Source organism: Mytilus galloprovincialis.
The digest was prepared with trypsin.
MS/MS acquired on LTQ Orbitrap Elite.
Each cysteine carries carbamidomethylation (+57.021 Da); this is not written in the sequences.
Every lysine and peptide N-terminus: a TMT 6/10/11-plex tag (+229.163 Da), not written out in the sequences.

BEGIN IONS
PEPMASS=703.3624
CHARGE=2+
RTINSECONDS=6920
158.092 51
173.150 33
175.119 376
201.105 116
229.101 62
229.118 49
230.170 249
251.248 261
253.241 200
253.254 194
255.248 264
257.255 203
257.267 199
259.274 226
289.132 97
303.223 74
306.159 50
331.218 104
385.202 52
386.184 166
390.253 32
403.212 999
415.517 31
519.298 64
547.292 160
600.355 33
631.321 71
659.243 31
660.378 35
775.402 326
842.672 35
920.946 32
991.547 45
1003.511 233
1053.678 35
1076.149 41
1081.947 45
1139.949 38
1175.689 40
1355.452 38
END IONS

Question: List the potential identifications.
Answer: {"TSELDIDPMR": 0.99}

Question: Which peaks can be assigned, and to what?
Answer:
* 158.09 = y1-17
* 175.12 = y1
* 201.11 = int(PM-28)
* 229.10 = int(PM)
* 229.12 = int(LD)
* 230.17 = intact tag
* 289.13 = y2-17
* 303.22 = a1
* 306.16 = y2
* 331.22 = b1
* 385.20 = y3-18
* 386.18 = y3-17
* 390.25 = a2
* 403.21 = y3
* 519.30 = a3
* 547.29 = b3
* 631.32 = y5
* 660.38 = b4
* 775.40 = b5
* 1003.51 = b7

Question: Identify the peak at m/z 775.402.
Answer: The ion observed at m/z 775.402 is b5. It represents the first 5 residues (TSELD), charge 1+.

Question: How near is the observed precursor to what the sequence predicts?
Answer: Computed m/z 703.3634, giving -1.4 ppm error.

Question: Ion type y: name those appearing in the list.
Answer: y1, y2, y3 and y5.